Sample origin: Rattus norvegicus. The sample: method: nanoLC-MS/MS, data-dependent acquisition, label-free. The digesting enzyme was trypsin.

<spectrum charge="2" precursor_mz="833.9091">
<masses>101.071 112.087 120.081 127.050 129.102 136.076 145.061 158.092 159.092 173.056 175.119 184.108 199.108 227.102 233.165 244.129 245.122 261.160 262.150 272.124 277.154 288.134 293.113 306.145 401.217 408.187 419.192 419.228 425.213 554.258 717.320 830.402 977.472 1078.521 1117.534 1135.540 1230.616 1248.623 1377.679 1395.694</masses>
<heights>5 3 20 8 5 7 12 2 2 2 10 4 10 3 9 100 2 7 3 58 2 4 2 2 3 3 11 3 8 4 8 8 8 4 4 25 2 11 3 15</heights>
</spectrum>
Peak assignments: 175.119 is y1 +R, 262.150 is y2 +S, 425.213 is y3 +Y, 554.258 is y4 +E, 717.320 is y5 +Y, 830.402 is y6 +L, 977.472 is y7 +F, 1078.521 is y8 +T, 1135.540 is y9 +G, 1248.623 is y10 +L, 1395.694 is y11 +F, 173.056 is b1 +[+57.0215]-D, 272.124 is b2 +V, 419.192 is b3 +F, 158.092 is y1-NH3, 245.122 is y2-NH3, 408.187 is y3-NH3, 1117.534 is y9-H2O, 1230.616 is y10-H2O, 1377.679 is y11-H2O, 145.061 is a1, 244.129 is a2, 233.165 is int FL-CO, 261.160 is int FL, 277.154 is int LY, 288.134 is int GTF-H2O, 293.113 is int YE, 306.145 is int GTF, 419.228 is int FLGT, 112.087 is imm(R-NH3), 120.081 is imm(F), 136.076 is imm(Y)
Likeliest peptide: [+57.0215]-DVFLGTFLYEYSR
Estimated confidence: 0.80
Next best: D[+57.0215]VFLGTFLYEYSR (0.10)
The site of the modification is ambiguous.